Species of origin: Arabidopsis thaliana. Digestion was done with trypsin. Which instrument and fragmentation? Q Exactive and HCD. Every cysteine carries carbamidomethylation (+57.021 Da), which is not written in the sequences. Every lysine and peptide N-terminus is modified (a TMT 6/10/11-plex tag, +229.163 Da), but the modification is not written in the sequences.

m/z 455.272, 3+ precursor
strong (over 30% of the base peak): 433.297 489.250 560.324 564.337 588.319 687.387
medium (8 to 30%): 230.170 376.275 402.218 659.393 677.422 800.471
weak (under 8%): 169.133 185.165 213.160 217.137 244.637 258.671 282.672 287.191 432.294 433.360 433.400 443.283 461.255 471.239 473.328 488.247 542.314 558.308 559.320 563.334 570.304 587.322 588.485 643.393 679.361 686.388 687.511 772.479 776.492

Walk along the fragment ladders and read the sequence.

A neutral mass of 1362.794 Da follows from the precursor at m/z 455.272 with charge 3+.

The y-ion series, read from the C-terminus, with a start of 19.018 (water plus a proton):
y1 376.275: +357.257 = K(+229.16)
y2 433.297: +57.022 = G
y3 564.337: +131.040 = M
y4 677.422: +113.085 = L/I
y5 776.492: +99.070 = V
Intact peptide (MH+) less the final y ion: 587.31 = a stretch that the mass alone does not identify

b series (read from the N-terminus; start 1.007, a proton):
b1 287.191: +286.184 = G with the terminal +229.16
b2 402.218: +115.027 = D
b3 489.250: +87.032 = S
b4 588.319: +99.069 = V
b5 687.387: +99.068 = V
b6 800.471: +113.084 = L/I
The whole peptide (MH+ - H2O) lies 545.32 above the last b ion, matching a stretch that the mass alone does not identify

The peptide matched here is GDSVVLMGK; its mass is calculated as 1362.795 Da. The masses do not tell L from I, so that choice is not read from the ladders.

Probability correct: 0.99
Assignments: VL-28 internal 185.165; VL internal 213.160; cleaved tag 230.170; y3^2 282.672; b1 287.191; y1 376.275; b2 402.218; y2 433.297; a3 461.255; b3-18 471.239; b3 489.250; a4 560.324; y3 564.337; b4-18 570.304; b4 588.319; a5 659.393; y4 677.422; b5 687.387; a6 772.479; y5 776.492; b6 800.471